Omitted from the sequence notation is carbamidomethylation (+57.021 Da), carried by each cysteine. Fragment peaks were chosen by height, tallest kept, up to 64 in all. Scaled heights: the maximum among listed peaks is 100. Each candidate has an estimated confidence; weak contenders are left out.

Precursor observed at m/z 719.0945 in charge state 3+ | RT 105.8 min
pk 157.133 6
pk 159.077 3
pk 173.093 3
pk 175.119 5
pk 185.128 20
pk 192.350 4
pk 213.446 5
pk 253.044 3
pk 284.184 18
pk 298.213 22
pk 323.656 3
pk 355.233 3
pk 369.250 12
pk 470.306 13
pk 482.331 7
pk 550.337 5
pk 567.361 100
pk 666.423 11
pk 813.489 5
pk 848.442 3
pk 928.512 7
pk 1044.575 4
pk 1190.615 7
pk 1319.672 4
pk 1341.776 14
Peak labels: y(1) +R (175.119), y(4) +PVV (470.306), y(5) +P (567.361), y(5)^2+ (284.184), y(6) +V (666.423), y(7) +F (813.489), y(8) +D (928.512), y(10) +DF (1190.615), b(2) +AL (185.128), b(3) +L (298.213), b(4) +A (369.250), b(5) +L (482.331), b(12) (1341.776), y(5)-NH3 (550.337), a(2) (157.133), int(LLQ) (355.233)
Leading candidate: ALLALLQLKDFDFVPPVVR with an M+1 precursor (fairly confident)
Elemental formula: C104H168N24O25 | Theoretical neutral mass: 2153.2612 Da | Protein match: Complement C3 (C3, P01024) | Protein's organism: Homo sapiens | Order not fixed by the main ion series: A1-L2, L6-K9, D10-F11, P16-V18

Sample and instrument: Biological source: Homo sapiens. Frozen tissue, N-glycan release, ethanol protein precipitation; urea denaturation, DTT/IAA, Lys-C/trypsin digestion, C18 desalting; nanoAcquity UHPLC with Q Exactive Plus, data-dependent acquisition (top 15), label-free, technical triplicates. Experimental condition: material: lung tissue; clinical group: lung adenocarcinoma tumor; method: nanoLC-MS/MS, Q Exactive Plus, data-dependent, label-free. Fragmentation = HCD.